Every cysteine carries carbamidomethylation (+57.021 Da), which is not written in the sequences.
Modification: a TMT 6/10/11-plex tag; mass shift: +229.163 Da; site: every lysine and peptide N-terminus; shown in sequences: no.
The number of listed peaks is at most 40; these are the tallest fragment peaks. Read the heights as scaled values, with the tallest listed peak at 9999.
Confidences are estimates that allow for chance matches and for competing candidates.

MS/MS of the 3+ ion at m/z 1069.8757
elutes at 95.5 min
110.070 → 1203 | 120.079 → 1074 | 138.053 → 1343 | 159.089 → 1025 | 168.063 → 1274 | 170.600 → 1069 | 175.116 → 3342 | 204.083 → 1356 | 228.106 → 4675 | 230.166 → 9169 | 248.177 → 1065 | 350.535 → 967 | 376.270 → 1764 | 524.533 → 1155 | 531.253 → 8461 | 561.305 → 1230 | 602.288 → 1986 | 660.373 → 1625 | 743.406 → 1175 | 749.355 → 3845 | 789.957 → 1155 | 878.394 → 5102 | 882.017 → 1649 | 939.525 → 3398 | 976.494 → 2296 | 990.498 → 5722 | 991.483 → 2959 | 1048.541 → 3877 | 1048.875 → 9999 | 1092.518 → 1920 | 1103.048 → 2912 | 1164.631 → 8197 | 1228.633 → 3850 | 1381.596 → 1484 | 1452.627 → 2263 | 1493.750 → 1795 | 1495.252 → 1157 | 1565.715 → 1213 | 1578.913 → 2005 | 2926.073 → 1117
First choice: EGDAFELTCEAIGKPQPVM[Oxidation]VTWVR
ID confidence: 99%
Mods: oxidation on M19
Elemental formula: C137[13C]8H229N33[15N]2O42S2
Monoisotopic mass: 3206.6510 Da
Precursor mass error: -14.2 ppm
Matched intensity: 78%
Bond coverage: 14 of 23
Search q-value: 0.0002
Organism: Mus musculus
Measured neutral mass: 3206.605 Da
Fragment matches: 175.12: y1; 561.31: y4; 660.37: y5; 1228.63: y10; 531.25: b3; 602.29: b4; 749.36: b5; 878.39: b6; 991.48: b7; 1092.52: b8; 1381.60: b10; 1452.63: b11; 1565.72: b12; 990.50: b14^2; 1103.05: b16^2; 743.41: y6-CH4SO; 939.53: y8-CH4SO; 1164.63: y10-CH4SO; 1578.91: y12-CH4SO; 1048.54: prec-CH4SO^3; 120.08: immonium F; 159.09: immonium W; 230.17: whole tag; 1048.88: prec-CH4SO^3+i

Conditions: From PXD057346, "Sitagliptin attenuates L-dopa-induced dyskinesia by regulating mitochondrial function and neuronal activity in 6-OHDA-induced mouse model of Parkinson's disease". The biological source of the sample is Mus musculus. The sample: run type: fraction series; material: striatum; mixed conditions: vehicle + L-dopa and sitagliptin + L-dopa; fraction: fraction 05. Protease used: trypsin. How were the spectra acquired? On Orbitrap Exploris 240, using HCD.